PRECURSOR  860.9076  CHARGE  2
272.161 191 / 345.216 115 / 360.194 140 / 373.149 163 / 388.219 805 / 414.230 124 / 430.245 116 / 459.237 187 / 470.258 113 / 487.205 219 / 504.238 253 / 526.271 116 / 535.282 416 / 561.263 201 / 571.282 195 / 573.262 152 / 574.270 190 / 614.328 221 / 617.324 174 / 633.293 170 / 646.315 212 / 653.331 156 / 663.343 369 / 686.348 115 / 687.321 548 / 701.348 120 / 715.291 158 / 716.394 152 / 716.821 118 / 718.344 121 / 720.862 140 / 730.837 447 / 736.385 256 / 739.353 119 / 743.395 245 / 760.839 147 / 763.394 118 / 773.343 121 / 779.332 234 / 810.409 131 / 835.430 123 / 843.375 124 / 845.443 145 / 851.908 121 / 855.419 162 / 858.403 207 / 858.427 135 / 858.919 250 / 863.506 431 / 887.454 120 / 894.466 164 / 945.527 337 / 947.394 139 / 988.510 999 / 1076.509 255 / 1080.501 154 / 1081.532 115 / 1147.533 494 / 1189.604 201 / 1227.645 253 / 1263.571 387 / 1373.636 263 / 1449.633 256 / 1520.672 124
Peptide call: SLAWDC(cam)PEVQFPSGK (99%)
Modifications: carbamidomethylation on C6
Elemental formula: C77H113N19O24S
Backbone bonds with an ion: 8 of 14
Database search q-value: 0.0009
Precursor neutral mass: 1719.801 Da
Residues the ladder does not order: S1-L2, P7-V9, P12-K15
Peak annotations:
y4: 388.22
y5: 535.28
y6: 663.34
y9: 988.51
y11: 1263.57
y12: 1449.63
y13: 1520.67
y13++: 760.84
b3: 272.16
b5: 573.26
y6-NH3: 646.32
y12-NH3++: 716.82
b6-H2O: 715.29
prec-H2O++: 851.91
internal AWD: 373.15

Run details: The sample under study is from Arabidopsis thaliana. The sample: extract: IgG bead affinity purification, in-gel tryptic digest. Proteolysis was carried out with trypsin. Recorded on maXis.